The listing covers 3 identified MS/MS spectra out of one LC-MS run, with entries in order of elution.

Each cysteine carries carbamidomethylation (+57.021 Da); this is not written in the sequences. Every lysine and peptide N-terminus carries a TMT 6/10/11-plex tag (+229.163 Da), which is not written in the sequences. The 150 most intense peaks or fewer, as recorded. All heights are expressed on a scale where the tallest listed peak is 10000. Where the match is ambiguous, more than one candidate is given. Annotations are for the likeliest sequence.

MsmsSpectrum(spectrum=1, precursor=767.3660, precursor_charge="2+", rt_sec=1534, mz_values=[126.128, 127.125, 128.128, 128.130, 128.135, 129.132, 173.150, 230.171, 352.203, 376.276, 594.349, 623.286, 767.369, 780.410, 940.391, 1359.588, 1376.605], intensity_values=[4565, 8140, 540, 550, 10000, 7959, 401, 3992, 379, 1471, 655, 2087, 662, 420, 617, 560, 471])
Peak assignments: 376.276 = y_1+ | 594.349 = y_3+ | 780.410 = y_5+ | 623.286 = b_3+ | 940.391 = b_6+ | 767.369 = prec++ | 230.171 = cleaved tag | 126.128 = reporter | 127.125 = reporter | 128.128 = reporter | 128.130 = reporter | 128.135 = reporter | 129.132 = reporter
Candidates:
* YDDMADSMK 99%
Precursor error: -5.4 ppm
Matched intensity: 96%
Observed mass: 1532.717 Da

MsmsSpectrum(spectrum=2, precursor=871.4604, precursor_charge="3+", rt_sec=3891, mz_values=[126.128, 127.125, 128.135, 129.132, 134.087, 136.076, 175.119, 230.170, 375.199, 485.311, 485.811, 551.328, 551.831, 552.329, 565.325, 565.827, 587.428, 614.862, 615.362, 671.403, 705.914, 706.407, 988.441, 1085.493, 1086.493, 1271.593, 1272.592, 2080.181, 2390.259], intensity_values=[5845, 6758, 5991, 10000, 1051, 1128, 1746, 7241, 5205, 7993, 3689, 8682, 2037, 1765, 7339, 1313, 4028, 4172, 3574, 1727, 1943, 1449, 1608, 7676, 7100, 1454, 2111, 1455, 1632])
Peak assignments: 175.119 = y_1+ | 375.199 = y_3+ | 988.441 = y_8+ | 1085.493 = y_9+ | 1271.593 = y_11+ | 587.428 = b_1+ | 485.311 = b_5++ | 565.325 = b_6++ | 614.862 = b_7++ | 671.403 = b_8++ | 705.914 = b_9-H2O++ | 136.076 = imm(Y) | 230.170 = cleaved tag | 126.128 = reporter | 127.125 = reporter | 128.135 = reporter | 129.132 = reporter | 485.811 = b_5++ 13C | 565.827 = b_6++ 13C | 615.362 = b_7++ 13C | 1086.493 = y_9+ 13C | 1272.592 = y_11+ 13C
Candidates:
* KPVADCVISVPSYFTDAER 99%
Precursor error: -4.9 ppm
Matched intensity: 85%
Observed mass: 2611.359 Da

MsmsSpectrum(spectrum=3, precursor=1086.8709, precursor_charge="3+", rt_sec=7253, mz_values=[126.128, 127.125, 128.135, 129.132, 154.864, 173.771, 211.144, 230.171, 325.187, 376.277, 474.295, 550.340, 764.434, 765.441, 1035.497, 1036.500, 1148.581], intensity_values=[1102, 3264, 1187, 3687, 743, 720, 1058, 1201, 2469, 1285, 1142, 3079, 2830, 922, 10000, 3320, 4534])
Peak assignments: 376.277 = y_1+ | 550.340 = y_3+ | 764.434 = y_5+ | 474.295 = b_2+ | 1035.497 = b_8+ | 1148.581 = b_9+ | 211.144 = int LP | 325.187 = int PLN | 230.171 = cleaved tag | 126.128 = reporter | 127.125 = reporter | 128.135 = reporter | 129.132 = reporter | 765.441 = y_5+ 13C | 1036.500 = b_8+ 13C
Candidates:
* LMSANSSDLPLNIECFMNDIDVSSK 90%
Precursor error: -3.5 ppm
Matched intensity: 97%
Observed mass: 3257.591 Da

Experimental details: Sampled organism(s): Danio rerio. The peptides result from digestion with trypsin. Tandem mass spectra were obtained on Q Exactive.